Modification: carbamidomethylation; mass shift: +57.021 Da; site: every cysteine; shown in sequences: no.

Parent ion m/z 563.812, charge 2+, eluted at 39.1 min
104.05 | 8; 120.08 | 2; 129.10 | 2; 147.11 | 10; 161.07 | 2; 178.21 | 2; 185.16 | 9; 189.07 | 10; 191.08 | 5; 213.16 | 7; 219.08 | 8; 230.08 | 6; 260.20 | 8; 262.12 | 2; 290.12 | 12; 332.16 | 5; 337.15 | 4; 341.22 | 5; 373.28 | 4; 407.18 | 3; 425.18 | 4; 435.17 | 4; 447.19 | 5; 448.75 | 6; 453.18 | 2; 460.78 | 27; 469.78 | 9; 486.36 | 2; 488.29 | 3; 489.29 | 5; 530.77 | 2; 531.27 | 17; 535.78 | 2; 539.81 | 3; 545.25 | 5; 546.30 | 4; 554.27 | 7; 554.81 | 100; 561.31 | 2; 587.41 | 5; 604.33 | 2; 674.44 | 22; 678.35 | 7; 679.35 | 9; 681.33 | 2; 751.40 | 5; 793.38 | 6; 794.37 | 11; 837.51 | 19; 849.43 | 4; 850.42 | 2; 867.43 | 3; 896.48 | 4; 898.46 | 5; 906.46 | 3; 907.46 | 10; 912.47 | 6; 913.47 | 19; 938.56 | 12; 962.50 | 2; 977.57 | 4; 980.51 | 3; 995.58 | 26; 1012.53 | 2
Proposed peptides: {"MGTYSTLLIK": 0.99}
Modifications: none | Formula: C51H87N11O15S | Monoisotopic mass: 1125.6104 Da
Fragment annotation:
104.05 → immonium M
129.10 → y1-H2O
147.11 → y1
161.07 → a2
189.07 → b2
260.20 → y2
262.12 → a3
290.12 → b3
373.28 → y3
425.18 → a4
435.17 → b4-H2O
453.18 → b4
460.78 → y8-H2O^2
469.78 → y8^2
486.36 → y4
489.29 → y9-H2O^2
554.81 → prec-H2O^2
587.41 → y5
674.44 → y6
837.51 → y7
867.43 → b8
938.56 → y8
962.50 → b9-H2O
977.57 → y9-H2O
980.51 → b9
995.58 → y9

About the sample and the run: Experimental condition: run type: standard. Fragmentation was carried out by HCD. The sample consists of synthetic peptides.